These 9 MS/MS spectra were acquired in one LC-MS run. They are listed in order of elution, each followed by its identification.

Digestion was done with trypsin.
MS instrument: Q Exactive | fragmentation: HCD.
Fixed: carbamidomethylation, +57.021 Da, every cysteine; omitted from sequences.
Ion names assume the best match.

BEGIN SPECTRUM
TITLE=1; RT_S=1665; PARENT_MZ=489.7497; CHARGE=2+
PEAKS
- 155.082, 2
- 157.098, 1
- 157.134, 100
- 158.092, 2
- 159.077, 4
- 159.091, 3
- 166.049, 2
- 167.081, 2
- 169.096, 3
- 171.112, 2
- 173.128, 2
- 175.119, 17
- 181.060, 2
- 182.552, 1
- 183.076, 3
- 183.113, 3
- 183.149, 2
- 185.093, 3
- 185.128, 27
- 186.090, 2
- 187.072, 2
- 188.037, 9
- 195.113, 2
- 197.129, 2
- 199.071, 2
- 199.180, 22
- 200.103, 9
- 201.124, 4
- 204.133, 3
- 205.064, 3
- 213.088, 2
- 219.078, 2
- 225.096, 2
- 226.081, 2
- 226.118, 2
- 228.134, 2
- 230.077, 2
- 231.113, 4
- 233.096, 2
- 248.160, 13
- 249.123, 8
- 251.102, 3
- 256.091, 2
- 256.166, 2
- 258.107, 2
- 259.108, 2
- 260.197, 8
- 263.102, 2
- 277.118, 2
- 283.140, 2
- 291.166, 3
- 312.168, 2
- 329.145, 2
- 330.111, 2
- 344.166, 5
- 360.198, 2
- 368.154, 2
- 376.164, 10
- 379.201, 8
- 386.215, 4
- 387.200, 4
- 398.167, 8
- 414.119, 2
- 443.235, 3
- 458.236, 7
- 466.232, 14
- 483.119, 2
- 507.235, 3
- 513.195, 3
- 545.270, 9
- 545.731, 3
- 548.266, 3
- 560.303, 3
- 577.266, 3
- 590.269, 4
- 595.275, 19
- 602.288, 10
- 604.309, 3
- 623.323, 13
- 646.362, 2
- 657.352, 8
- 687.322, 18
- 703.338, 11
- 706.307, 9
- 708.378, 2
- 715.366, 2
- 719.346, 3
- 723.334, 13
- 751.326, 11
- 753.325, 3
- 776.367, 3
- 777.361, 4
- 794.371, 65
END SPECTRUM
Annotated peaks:
  248.16 y2+
  379.20 y3+
  466.23 y4+
  595.28 y5+
  723.33 y6+
  794.37 y7+
  185.13 b2+
  256.17 b3+
  577.27 y5-H2O+
  706.31 y6-NH3+
  776.37 y7-H2O+
  157.13 a2+
  200.10 int. AQ
  219.08 int. SM
  233.10 int. MT
  258.11 int. QE
  329.15 int. AQE
Peptide call: AIAQESMTK
Match confidence: probable
Precursor mass error: -0.3 ppm
Matched intensity: 48%
Backbone bonds with an ion: 6 of 8
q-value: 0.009

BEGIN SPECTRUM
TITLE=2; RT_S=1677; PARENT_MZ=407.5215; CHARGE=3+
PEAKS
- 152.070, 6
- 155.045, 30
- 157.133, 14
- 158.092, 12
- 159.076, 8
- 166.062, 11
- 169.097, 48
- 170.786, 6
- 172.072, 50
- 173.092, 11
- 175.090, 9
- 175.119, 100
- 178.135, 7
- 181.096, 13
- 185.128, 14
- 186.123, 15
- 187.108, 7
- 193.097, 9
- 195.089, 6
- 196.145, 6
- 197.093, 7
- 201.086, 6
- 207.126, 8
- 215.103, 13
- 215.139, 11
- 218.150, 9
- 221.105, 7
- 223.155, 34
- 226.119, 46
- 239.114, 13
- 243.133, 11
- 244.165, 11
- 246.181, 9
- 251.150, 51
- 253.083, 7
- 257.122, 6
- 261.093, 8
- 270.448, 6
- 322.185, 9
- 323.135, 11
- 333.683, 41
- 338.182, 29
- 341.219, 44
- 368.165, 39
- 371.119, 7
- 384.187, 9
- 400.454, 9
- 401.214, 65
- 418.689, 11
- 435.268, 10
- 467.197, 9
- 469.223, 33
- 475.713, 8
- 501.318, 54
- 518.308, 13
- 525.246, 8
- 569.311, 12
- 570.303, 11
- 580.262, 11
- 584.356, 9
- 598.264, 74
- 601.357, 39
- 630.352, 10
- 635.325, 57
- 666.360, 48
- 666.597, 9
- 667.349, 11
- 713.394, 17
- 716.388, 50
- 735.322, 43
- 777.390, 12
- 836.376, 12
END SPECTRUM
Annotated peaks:
  175.12 y1+
  338.18 y2+
  469.22 y3+
  598.26 y4+
  735.32 y5+
  368.17 y5++
  836.38 y6+
  418.69 y6++
  475.71 y7++
  525.25 y8++
  172.07 b2+
  158.09 y1-NH3+
  580.26 y4-H2O+
  467.20 y7-NH3++
  155.05 b2-NH3+
Peptide call: GNVNTHEMYR
Match confidence: secure
Precursor mass error: +1.9 ppm
Matched intensity: 32%
Backbone bonds with an ion: 8 of 9
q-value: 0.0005

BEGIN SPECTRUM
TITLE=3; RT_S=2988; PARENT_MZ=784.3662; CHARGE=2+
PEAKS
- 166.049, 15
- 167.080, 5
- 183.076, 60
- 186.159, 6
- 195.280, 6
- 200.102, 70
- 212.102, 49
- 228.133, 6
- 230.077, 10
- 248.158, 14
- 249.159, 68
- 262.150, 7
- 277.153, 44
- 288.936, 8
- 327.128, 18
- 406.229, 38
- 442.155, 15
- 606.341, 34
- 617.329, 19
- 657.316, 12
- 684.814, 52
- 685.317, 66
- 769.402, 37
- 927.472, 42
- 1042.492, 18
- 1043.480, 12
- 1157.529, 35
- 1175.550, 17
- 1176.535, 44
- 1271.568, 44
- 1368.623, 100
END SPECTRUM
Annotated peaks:
  248.16 y2+
  406.23 y4+
  606.34 y6+
  769.40 y7+
  927.47 y9+
  1042.49 y10+
  1157.53 y11+
  1271.57 y12+
  1368.62 y13+
  684.81 y13++
  200.10 b2+
  183.08 b2-NH3+
  212.10 int. PN
  230.08 int. ND
  327.13 int. PND
  442.16 int. PNDD
  685.32 y13++ 13C
Peptide call: AQPNDDGTYSLTGTK
Match confidence: secure
Precursor mass error: +1.1 ppm
Matched intensity: 72%
Backbone bonds with an ion: 9 of 14
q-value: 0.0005

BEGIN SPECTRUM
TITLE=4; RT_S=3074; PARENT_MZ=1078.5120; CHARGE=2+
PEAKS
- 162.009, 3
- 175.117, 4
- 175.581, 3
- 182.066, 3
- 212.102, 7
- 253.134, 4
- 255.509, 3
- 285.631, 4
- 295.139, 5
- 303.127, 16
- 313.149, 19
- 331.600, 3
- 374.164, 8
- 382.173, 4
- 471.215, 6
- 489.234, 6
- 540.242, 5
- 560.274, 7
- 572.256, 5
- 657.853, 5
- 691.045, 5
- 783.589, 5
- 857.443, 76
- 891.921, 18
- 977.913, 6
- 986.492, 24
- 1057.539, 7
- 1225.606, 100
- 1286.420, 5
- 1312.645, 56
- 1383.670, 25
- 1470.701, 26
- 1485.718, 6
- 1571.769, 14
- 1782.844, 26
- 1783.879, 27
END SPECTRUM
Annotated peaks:
  175.12 y1+
  489.23 y4+
  560.27 y5+
  857.44 y8+
  986.49 y9+
  1225.61 y12+
  1312.65 y13+
  1383.67 y14+
  1470.70 y15+
  1571.77 y16+
  1782.84 y18+
  891.92 y18++
  303.13 b3+
  374.16 b4+
  471.22 b5+
  212.10 int. PN
  295.14 int. PNT-H2O
  313.15 int. PNT
Peptide call: TSNAPNTSASPAAEPSLAQGER
Match confidence: secure
Precursor mass error: -2.2 ppm
Matched intensity: 81%
Backbone bonds with an ion: 13 of 21
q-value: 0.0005

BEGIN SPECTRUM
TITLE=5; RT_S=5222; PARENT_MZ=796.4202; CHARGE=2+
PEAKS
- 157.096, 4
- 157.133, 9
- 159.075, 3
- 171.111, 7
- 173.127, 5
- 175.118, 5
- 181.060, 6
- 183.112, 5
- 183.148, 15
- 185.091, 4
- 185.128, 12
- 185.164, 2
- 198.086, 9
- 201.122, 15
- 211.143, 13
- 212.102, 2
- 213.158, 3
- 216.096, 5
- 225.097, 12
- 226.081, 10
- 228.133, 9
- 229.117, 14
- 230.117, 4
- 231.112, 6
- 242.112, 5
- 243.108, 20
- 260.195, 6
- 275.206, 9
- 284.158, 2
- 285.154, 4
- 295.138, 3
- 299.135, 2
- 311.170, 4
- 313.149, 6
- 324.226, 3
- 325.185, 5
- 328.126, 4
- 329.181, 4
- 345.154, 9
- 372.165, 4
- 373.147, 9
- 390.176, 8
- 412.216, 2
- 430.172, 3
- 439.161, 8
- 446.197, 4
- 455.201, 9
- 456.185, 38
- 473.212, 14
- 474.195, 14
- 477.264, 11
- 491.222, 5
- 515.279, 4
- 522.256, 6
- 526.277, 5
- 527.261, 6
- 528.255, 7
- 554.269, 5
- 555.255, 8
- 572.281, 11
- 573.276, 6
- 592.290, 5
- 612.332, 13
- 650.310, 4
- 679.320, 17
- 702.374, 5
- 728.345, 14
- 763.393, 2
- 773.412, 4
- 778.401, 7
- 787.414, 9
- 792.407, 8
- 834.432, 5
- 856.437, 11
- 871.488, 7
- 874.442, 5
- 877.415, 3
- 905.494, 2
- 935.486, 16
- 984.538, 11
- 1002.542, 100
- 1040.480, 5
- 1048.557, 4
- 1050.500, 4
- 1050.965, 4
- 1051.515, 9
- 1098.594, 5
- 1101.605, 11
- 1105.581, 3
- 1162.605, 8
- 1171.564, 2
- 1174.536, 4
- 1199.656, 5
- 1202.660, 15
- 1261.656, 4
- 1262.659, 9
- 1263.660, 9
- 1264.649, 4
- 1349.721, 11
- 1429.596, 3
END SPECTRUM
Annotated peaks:
  260.20 y2+
  522.26 y4+
  650.31 y5+
  763.39 y6+
  834.43 y7+
  935.49 y8+
  1048.56 y9+
  1105.58 y10+
  1162.61 y11+
  1263.66 y12+
  171.11 b2+
  228.13 b3+
  329.18 b4+
  871.49 y8-CH4SO+
  1199.66 y12-CH4SO+
  311.17 b4-H2O+
  412.22 b5-H2O+
  787.41 precursor-H2O++
Peptide call: VAGTTGGITALQM(+15.99)DIK
Match confidence: probable
Precursor mass error: -1.8 ppm
Matched intensity: 14%
Backbone bonds with an ion: 12 of 15
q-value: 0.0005

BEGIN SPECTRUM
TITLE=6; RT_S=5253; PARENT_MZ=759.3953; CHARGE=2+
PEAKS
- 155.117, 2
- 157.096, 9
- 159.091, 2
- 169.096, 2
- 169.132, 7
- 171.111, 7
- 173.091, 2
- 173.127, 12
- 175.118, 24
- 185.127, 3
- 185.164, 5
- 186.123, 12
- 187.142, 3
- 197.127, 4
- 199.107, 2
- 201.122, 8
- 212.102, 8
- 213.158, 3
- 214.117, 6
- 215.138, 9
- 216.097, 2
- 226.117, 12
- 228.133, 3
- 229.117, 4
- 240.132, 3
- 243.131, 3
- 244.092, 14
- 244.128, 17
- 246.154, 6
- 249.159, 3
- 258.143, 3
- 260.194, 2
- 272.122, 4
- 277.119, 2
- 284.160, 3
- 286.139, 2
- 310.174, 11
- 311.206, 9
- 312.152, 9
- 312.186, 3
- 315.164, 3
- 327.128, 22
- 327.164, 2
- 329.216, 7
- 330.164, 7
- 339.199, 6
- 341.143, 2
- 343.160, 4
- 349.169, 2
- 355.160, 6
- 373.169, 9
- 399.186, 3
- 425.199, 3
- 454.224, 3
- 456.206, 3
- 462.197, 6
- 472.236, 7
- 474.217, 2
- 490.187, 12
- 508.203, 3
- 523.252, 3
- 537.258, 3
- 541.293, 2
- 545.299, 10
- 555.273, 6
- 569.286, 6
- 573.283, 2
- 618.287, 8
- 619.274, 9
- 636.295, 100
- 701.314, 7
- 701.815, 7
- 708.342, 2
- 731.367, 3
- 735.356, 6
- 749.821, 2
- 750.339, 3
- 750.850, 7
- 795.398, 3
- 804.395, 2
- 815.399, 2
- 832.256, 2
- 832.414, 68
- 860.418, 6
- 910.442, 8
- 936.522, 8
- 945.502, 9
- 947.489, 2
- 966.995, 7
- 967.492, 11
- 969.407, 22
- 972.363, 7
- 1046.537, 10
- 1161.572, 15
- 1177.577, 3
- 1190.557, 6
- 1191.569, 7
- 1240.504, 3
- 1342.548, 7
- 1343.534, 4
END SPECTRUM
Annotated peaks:
  310.17 y2+
  425.20 y3+
  636.30 y5+
  735.36 y6+
  832.41 y7+
  945.50 y8+
  1046.54 y9+
  1161.57 y10+
  157.10 b2+
  244.13 b3+
  472.24 b5+
  573.28 b6+
  618.29 y5-H2O+
  619.27 y5-NH3+
  226.12 b3-H2O+
  339.20 b4-H2O+
  454.22 b5-H2O+
  555.27 b6-H2O+
  169.13 int. PV-CO
  173.13 int. SI-CO
  187.14 int. TL-CO
  197.13 int. PV
  201.12 int. SI
  212.10 int. PN
  215.14 int. TL
  229.12 int. ID
  240.13 int. GSI-H2O
  258.14 int. GSI
  312.15 int. IDT-H2O
  327.13 int. PND
  330.16 int. IDT
  373.17 int. GSID
  490.19 int. PNDY
Peptide call: VGSIDTLPVPNDYK
Match confidence: secure
Precursor mass error: -0.8 ppm
Matched intensity: 55%
Backbone bonds with an ion: 10 of 13
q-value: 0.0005

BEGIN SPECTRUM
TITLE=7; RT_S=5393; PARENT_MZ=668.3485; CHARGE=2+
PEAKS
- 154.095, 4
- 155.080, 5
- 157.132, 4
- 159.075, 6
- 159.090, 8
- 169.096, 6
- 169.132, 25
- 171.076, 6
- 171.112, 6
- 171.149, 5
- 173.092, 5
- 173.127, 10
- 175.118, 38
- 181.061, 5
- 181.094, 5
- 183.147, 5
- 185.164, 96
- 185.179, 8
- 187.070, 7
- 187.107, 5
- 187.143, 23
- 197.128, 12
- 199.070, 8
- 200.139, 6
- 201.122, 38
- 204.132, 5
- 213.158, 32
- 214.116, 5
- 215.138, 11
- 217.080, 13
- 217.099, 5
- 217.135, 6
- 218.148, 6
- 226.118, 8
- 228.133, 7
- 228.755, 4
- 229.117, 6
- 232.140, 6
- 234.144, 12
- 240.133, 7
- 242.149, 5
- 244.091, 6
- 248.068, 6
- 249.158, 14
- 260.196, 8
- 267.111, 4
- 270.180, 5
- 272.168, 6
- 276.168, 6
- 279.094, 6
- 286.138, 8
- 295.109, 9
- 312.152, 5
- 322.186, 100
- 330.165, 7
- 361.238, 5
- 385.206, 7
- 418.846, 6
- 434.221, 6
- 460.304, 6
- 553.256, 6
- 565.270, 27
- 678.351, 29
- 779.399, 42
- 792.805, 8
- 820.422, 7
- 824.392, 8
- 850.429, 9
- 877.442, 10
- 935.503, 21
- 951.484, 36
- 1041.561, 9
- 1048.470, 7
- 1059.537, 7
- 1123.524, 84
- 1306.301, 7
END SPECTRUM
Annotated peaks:
  175.12 y1+
  322.19 y2+
  565.27 y5+
  678.35 y6+
  779.40 y7+
  850.43 y8+
  951.48 y9+
  1123.52 y11+
  213.16 b2+
  270.18 b3+
  385.21 b4+
  185.16 a2+
  155.08 int. TA-H2O
  171.11 int. LG
  173.09 int. TA
  187.14 int. TI-CO
  197.13 int. TI-H2O
  199.07 int. DT-H2O
  215.14 int. TI
  217.08 int. DT
  242.15 int. IAG
  244.09 int. AGD
  286.14 int. LGD
Peptide call: VLGDTATIAGDFR
Match confidence: secure
Precursor mass error: -0.4 ppm
Matched intensity: 59%
Backbone bonds with an ion: 9 of 12
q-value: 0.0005

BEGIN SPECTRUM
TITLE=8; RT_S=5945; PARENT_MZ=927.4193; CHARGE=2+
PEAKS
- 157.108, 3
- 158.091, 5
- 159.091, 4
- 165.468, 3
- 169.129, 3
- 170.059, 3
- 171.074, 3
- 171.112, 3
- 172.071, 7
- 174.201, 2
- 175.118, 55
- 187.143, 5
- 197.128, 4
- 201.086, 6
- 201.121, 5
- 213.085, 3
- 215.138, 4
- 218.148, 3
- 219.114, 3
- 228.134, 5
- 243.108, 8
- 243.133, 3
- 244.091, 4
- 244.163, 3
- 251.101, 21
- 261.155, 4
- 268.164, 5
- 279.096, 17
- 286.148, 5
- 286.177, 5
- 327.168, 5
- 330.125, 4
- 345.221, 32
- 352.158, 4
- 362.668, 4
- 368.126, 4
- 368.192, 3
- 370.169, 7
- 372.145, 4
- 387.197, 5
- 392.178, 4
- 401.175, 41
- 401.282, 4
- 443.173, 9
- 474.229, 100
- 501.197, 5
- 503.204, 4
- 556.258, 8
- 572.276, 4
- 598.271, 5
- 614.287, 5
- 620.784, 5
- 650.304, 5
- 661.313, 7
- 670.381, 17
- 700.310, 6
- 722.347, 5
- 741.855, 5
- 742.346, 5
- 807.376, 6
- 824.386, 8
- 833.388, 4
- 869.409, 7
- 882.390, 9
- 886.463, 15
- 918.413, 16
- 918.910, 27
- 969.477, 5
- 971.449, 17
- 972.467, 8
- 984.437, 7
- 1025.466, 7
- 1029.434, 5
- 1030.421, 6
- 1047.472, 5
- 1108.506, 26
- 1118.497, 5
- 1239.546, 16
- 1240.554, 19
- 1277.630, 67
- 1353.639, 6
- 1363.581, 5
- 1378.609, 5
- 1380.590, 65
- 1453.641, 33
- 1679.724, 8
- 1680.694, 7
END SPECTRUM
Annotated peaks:
  175.12 y1+
  387.20 y3+
  474.23 y4+
  807.38 y7+
  1025.47 y9+
  1453.64 y13+
  286.15 b2+
  401.18 b3+
  1047.47 b9+
  1118.50 b10+
  1380.59 b12+
  1679.72 b15+
  157.11 y1-H2O+
  158.09 y1-NH3+
  370.17 y3-NH3+
  1378.61 y12-H2O+
  1680.69 y15-NH3+
  882.39 b8-H2O+
  1363.58 b12-NH3+
  918.41 precursor-H2O++
  918.91 precursor-NH3++
  171.11 int. GI
  201.09 int. EA
  213.09 int. PD
  215.14 int. IE-CO
  219.11 int. AF
  243.13 int. IE
Peptide call: REDGIEEAFAFDSPDR
Match confidence: secure
Precursor mass error: +0.7 ppm
Matched intensity: 47%
Backbone bonds with an ion: 8 of 15
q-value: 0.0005

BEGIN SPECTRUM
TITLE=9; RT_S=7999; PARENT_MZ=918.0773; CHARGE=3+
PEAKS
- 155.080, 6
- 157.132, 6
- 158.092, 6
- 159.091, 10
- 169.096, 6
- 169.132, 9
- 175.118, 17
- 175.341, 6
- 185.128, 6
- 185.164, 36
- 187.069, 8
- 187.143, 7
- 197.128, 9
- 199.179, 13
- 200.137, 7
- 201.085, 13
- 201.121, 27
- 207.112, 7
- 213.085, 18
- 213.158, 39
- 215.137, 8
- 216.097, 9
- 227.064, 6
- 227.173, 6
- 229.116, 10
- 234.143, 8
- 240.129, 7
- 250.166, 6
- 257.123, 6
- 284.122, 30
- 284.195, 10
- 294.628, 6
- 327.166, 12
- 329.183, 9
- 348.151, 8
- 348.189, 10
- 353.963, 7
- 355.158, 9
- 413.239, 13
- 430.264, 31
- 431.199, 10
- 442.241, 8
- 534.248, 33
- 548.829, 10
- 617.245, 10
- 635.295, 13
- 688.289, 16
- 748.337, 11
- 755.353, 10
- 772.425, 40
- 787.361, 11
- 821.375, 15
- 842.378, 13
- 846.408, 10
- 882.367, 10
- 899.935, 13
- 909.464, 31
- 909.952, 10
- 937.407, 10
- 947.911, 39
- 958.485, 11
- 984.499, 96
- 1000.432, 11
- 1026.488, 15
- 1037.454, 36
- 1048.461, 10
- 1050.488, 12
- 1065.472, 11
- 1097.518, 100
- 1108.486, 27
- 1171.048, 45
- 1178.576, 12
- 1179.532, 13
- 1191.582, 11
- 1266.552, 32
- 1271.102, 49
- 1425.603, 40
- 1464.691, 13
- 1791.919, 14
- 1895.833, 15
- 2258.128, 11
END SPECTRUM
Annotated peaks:
  175.12 y1+
  755.35 y6+
  842.38 y7+
  1000.43 y9+
  1425.60 y12+
  947.91 y17++
  169.10 b2+
  284.12 b3+
  355.16 b4+
  617.25 b6+
  688.29 b7+
  158.09 y1-NH3+
  327.17 a4+
Peptide call: APDAFDAAVPMAGIYDFASSHENAER
Match confidence: probable
Precursor mass error: -4.9 ppm
Matched intensity: 16%
Backbone bonds with an ion: 11 of 25
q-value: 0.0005